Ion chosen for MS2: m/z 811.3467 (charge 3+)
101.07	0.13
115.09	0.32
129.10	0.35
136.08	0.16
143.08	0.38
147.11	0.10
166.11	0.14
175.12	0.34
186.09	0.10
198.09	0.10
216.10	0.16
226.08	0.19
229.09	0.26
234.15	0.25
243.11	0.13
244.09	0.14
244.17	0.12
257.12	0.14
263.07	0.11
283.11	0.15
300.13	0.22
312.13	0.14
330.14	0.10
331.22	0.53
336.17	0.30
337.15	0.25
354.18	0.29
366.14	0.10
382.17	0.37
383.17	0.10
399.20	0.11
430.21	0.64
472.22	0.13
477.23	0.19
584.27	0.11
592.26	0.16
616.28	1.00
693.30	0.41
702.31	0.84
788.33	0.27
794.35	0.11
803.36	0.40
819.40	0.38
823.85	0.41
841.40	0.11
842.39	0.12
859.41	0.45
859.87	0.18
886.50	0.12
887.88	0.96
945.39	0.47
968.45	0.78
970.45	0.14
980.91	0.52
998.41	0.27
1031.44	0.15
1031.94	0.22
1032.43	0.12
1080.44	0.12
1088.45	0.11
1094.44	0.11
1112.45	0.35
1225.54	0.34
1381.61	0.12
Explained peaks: 616.28 [y11²⁺], 887.88 [y18²⁺], 702.31 [y13²⁺], 430.21 [y8²⁺], 331.22 [y2], 980.91 [y20²⁺], 945.39 [y19²⁺], 859.41 [y8], 823.85 [y16²⁺], 693.30 [y13-H2O²⁺], 143.08 [b2], 175.12 [y1], 115.09 [a2], 336.17 [y6-NH3²⁺], 788.33 [y15²⁺], 229.09 [NN internal], 300.13 [ANN internal], 1031.94 [y21²⁺ isotope], 216.10 [NT internal], 1031.44 [y21²⁺], 257.12 [b3], 244.09 [ADG internal], 312.13 [NNT-H2O internal], 166.11 [y2²⁺], 472.22 [b5], 243.11 [GNA internal], 842.39 [y8-NH3], 841.40 [y8-H2O], 1088.45 [y22²⁺], 198.09 [NT-H2O internal], 330.14 [NNT internal], 186.09 [AN internal]
Best match: AANNTADGAAGDGDWADGNGNADRR - 0.99
Mass error: +2.0 ppm
Explained intensity: 60%
Bond coverage: 13 of 24
Precursor neutral mass: 2431.018 Da

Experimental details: This sample is of Drosophila melanogaster origin. Digestion enzyme: trypsin. Setup: Q Exactive, HCD.